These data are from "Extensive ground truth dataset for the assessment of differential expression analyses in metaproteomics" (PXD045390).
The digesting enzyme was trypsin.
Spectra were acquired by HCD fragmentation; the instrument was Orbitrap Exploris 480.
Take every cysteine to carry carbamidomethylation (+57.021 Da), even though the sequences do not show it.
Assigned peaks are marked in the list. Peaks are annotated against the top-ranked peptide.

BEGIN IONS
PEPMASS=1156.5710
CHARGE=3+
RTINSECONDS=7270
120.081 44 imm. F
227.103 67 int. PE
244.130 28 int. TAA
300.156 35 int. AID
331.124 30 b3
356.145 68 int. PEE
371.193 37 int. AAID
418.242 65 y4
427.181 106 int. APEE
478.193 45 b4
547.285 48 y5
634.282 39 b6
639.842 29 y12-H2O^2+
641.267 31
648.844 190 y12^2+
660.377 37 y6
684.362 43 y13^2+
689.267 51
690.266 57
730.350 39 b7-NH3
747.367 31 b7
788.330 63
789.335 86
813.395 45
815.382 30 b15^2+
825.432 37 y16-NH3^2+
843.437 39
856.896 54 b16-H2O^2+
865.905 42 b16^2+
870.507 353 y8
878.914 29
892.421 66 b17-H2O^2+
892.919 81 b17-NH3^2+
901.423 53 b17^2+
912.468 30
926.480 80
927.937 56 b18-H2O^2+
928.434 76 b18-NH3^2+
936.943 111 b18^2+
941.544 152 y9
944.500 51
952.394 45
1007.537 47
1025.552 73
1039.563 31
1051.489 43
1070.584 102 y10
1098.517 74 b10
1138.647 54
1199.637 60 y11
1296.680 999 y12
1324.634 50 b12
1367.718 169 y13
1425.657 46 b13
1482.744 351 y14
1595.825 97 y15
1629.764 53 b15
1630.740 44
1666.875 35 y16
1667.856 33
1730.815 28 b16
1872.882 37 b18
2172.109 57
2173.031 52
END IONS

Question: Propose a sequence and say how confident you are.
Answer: TDNFGVLVHDPETGFTAAIDAPEEAPILEAATR [99%]